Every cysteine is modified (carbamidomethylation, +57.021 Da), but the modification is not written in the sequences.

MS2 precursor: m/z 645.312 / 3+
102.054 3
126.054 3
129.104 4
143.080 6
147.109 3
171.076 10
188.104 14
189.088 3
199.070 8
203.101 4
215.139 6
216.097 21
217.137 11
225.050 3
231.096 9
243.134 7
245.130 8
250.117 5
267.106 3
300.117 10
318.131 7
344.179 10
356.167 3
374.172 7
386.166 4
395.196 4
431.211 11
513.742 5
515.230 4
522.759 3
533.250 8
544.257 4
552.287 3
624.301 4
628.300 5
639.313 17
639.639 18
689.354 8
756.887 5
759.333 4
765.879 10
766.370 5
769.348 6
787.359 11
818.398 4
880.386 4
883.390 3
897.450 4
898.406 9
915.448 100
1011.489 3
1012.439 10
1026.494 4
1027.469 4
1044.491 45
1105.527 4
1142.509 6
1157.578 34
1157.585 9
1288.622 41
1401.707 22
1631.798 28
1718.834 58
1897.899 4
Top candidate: NTSTELMIEPERPSSDK, probability 0.99
Mods: none
Theoretical neutral mass: 1932.9099 Da
Share of listed intensity explained: 82%
Cleavages seen: 11 of 16
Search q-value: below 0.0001
Neutral mass: 1932.914 Da
Stretches of unproven order: N1-T2, P13-K17
Fragment matches: 915.448 -> y8, 1718.834 -> y15, 1044.491 -> y9, 1288.622 -> y11, 1157.578 -> y10, 1631.798 -> y14, 1401.707 -> y12, 216.097 -> b2, 639.639 -> precursor-NH3^3, 639.313 -> precursor-H2O^3, 188.104 -> a2, 431.211 -> internal STEL, 217.137 -> internal LM-CO, 765.879 -> y13^2, 171.076 -> internal TS-H2O, 300.117 -> internal STE-H2O, 344.179 -> internal TEL, 231.096 -> internal TE, 199.070 -> b2-NH3, 689.354 -> y6, 245.130 -> internal LM, 533.250 -> y5, 318.131 -> internal STE, 243.134 -> internal EL, 374.172 -> internal ELM, 215.139 -> internal EL-CO, 513.742 -> y9-H2O^2, 628.300 -> b6-H2O, 756.887 -> y13-H2O^2, 1027.469 -> y9-NH3, 1026.494 -> y9-H2O, 759.333 -> b7-H2O, 897.450 -> y8-H2O, 818.398 -> y7, 386.166 -> b4-H2O, 203.101 -> internal TE-CO, 102.054 -> imm E, 189.088 -> internal TS, 522.759 -> y9^2

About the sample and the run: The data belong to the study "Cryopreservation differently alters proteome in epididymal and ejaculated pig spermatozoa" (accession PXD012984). The biological material was derived from Sus scrofa domesticus. Recorded for this sample: material: spermatozoa. For digestion, trypsin was used. For these measurements the instrument was TripleTOF 5600.